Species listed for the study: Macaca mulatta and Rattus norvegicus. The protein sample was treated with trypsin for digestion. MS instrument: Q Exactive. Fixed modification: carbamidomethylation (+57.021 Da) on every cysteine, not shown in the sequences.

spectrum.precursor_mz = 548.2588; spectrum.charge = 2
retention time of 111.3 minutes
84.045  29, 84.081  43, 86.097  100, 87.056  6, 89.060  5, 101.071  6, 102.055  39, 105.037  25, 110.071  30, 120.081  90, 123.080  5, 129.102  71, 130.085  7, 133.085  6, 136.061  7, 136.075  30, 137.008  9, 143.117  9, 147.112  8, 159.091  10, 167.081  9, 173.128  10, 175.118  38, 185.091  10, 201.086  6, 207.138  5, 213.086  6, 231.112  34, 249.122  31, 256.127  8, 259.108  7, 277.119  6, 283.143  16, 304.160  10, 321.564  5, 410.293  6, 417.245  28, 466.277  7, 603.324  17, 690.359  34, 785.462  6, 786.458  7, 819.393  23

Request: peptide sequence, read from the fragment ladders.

The neutral mass calculated from the precursor m/z 548.2588 and charge 2+ is 1094.503 Da.

y ions, from the C-terminus, starting at water plus a proton (19.018):
y1 175.118: +156.100 = R
y2 304.160: +129.042 = E
y3 417.245: +113.085 = L/I
y4 603.324: +186.079 = W
y5 690.359: +87.035 = S
y6 819.393: +129.034 = E
From the last y ion to the intact peptide (MH+): 276.12 = a gap that could be E + F

That gives (276.12 Da)ESWLER; these steps do not settle the rest. Any L could be I.

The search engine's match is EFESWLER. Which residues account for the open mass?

The gap of 276.12 is EF, calculated 276.111.
The peptide's calculated mass is 1094.503 Da.

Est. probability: 99%
Peaks accounted for: 175.118 [y1 +R]; 304.160 [y2 +E]; 417.245 [y3 +L]; 603.324 [y4 +W]; 690.359 [y5 +S]; 819.393 [y6 +E]; 277.119 [b2 +EF]; 259.108 [b2-H2O]; 102.055 [a1]; 249.122 [a2]; 84.045 [imm E-H2O]; 86.097 [imm L/I]; 120.081 [imm F]; 159.091 [imm W]